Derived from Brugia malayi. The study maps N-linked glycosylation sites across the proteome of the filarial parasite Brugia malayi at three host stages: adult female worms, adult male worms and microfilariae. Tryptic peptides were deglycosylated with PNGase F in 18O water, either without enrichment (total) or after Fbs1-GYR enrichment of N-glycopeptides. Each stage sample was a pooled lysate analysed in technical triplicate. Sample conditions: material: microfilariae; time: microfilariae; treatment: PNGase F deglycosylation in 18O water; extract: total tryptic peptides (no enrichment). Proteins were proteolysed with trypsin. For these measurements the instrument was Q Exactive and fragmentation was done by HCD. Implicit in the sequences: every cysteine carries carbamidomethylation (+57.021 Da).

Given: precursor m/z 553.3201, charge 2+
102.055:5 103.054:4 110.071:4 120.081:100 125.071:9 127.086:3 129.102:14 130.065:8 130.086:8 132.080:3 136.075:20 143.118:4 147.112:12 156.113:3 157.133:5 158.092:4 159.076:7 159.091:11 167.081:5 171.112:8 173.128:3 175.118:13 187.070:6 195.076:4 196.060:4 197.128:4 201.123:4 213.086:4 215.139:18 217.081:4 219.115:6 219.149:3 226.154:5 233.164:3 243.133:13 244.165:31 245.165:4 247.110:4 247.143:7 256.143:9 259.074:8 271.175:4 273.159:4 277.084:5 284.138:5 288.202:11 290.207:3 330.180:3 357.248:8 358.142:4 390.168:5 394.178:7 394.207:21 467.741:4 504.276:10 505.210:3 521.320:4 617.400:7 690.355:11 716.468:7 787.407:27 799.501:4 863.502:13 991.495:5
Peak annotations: {"y1": 147.112, "y2": 244.165, "y3": 357.248, "y5": 617.400, "y6": 716.468, "y7": 863.502, "b2": 243.133, "b3": 390.168, "y1-H2O": 129.102, "y1-NH3": 130.086, "y2-H2O": 226.154, "y7-CH4SO": 799.501, "a2": 215.139, "precursor-CH4SO^2+": 521.320, "internal-M[+15.9949]VF": 394.178, "E immonium": 102.055, "F immonium": 120.081, "y2 isotope": 245.165}
Proposed sequence: IEM[+15.9949]VFILPK
Estimated confidence: high
Also possible: n/a
PTMs: oxidation on M3
Calculated monoisotopic mass: 1104.6253 Da
Precursor mass error: +0.3 ppm
Explained intensity: 47%
Cleavages seen: 6 of 8
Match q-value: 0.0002
Order taken from the database: I1-E2, F5-I6